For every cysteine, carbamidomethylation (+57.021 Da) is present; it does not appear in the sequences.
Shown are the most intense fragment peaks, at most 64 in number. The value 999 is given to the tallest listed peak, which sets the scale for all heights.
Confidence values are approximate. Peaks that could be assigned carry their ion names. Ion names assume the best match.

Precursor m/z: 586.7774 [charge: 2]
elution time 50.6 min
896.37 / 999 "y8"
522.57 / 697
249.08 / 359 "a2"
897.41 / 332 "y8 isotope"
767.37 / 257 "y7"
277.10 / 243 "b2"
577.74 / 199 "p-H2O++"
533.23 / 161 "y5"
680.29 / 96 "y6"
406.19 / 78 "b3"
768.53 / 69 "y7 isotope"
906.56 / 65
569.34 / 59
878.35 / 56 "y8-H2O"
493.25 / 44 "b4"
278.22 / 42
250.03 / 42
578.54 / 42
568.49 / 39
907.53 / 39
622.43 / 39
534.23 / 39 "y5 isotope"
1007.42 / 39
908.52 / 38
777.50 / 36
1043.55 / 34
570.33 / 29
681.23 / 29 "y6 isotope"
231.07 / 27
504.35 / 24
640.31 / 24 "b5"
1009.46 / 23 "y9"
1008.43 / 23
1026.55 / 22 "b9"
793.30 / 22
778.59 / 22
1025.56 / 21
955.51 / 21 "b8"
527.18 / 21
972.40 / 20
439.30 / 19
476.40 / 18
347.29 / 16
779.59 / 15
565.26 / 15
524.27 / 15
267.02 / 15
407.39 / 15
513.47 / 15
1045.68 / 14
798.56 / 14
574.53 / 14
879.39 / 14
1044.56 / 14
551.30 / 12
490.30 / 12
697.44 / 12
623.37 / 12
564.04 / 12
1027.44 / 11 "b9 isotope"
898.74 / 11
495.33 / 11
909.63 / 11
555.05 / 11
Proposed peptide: YIESFGEEAK - very strong, 99%
Modified residues: none; Formula: C53H77N11O19; Theoretical neutral mass: 1171.5397 Da; Precursor error: +0.4 ppm; Cleavages seen: 7 of 9; Species: Thermaerobacillus caldiproteolyticus; Residues whose order the peaks leave open: G6-E8

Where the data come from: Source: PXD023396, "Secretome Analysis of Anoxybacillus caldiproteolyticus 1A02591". In terms of species, the sample is from Thermaerobacillus caldiproteolyticus. Experimental condition: strain: 1A02591; material: culture supernatant (secretome); medium: casein medium (0.3% casein, 0.2% yeast extract, artificial seawater, pH 7.5); time: 12 h growth at 55°C; extract: TCA/acetone precipitated proteins, trypsin digest; genome: JAEILW000000000. Enzyme used for proteolysis: trypsin. The peptide ions were fragmented by CID; the mass spectrometer was LTQ Orbitrap Elite. Fragments were measured at unit resolution, so match them within 0.5 m/z.